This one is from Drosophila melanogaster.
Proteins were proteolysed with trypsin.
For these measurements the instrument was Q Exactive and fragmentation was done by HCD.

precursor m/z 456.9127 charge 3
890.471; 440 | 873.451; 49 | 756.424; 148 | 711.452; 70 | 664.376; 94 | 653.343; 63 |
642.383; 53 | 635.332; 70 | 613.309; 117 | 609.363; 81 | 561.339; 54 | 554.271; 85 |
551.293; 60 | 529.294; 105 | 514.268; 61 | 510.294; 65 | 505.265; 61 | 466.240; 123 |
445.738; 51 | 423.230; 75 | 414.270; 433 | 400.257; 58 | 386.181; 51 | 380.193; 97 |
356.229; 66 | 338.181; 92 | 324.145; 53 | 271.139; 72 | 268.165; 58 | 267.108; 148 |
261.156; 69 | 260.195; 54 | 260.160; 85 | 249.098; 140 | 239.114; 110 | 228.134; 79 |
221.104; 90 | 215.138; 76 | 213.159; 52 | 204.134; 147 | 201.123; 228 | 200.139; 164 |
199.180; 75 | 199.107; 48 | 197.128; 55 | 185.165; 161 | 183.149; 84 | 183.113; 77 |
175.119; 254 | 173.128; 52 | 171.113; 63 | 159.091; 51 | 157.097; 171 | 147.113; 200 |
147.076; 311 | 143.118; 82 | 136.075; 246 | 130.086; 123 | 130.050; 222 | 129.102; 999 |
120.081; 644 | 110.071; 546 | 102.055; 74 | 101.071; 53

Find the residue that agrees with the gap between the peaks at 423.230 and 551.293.
The observed gap, 128.063, agrees with the residue mass of glutamine (Q), 128.059.

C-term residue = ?
R, arginine.

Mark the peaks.
ion	m/z
y1	175.119
y3	423.230
y4	551.293
y5	664.376
y7	890.471
y7 2+	445.738
y8 2+	514.268
y10 2+	635.332
b2	213.159
y7-NH3	873.451
y8-H2O 2+	505.265
a2	185.165
int LEH	380.193
immonium Q	101.071
immonium E	102.055
immonium H	110.071
immonium F	120.081

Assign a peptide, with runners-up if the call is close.
VLEHPELQTFR (0.99)

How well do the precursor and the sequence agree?
With a calculated m/z of 456.9139, the error comes to -2.5 ppm.

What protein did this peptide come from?
E3 SUMO-protein ligase RanBP2 (Nup358, A0A0B4K7J2), residues 2606 to 2616.